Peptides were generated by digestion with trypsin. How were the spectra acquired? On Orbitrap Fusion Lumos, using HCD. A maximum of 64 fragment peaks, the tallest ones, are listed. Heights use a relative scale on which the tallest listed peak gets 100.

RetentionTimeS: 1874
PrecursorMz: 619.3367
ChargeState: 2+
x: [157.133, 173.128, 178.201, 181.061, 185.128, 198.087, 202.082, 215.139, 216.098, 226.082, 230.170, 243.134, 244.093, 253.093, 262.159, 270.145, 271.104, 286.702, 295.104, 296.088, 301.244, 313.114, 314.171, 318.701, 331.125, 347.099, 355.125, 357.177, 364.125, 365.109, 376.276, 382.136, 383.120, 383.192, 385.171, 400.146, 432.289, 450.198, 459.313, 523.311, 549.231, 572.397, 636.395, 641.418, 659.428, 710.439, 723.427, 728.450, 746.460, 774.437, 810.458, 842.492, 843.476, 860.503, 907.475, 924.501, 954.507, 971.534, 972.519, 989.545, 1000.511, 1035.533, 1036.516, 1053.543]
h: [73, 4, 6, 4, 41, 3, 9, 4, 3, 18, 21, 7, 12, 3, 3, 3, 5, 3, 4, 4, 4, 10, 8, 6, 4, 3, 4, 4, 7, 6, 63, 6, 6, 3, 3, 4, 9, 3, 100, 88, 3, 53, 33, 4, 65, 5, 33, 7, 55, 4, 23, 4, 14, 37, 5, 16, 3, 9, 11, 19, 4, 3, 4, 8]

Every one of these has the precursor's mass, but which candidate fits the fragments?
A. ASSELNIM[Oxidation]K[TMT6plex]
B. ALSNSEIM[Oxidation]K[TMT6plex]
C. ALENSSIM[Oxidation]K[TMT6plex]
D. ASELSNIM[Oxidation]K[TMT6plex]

Best fit: C

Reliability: very strong
Matched peaks:
157.133,a2
185.128,b2
202.082,int NS
215.139,int LE-CO
216.098,int EN-CO
226.082,int EN-H2O
230.170,cleaved tag
243.134,int LE
244.093,int EN
313.114,int ENS-H2O
314.171,b3
331.125,int ENS
357.177,int LEN
376.276,y1
459.313,y2-CH4SO
523.311,y2
572.397,y3-CH4SO
636.395,y3
659.428,y4-CH4SO
723.427,y4
746.460,y5-CH4SO
810.458,y5
860.503,y6-CH4SO
907.475,y6-NH3
924.501,y6
989.545,y7-CH4SO
1035.533,y7-H2O
1036.516,y7-NH3
1053.543,y7